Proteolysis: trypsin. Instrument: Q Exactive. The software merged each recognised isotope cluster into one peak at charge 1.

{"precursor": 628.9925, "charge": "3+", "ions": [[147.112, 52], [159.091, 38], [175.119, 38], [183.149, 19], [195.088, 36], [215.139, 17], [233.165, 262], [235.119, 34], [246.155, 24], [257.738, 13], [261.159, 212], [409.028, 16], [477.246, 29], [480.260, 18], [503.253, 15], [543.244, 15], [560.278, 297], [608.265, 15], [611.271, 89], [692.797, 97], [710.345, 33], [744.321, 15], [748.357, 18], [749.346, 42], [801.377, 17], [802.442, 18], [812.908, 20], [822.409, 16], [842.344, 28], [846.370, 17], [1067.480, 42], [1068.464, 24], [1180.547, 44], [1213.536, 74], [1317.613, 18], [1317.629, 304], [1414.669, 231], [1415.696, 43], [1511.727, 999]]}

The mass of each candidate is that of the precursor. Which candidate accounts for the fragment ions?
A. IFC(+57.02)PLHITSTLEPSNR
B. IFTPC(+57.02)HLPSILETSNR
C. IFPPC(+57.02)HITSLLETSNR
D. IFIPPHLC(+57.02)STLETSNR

D fits best. The number of matched b and y ions is 3 for A, 4 for B, 4 for C and 9 for D.

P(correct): 99%
Matched peaks:
- 175.119: y1+
- 215.139: int. TL
- 233.165: a2+
- 235.119: int. PH
- 261.159: b2+
- 477.246: y4+
- 812.908: y14++
- 1067.480: y9+
- 1180.547: y10+
- 1317.629: y11+
- 1414.669: y12+
- 1511.727: y13+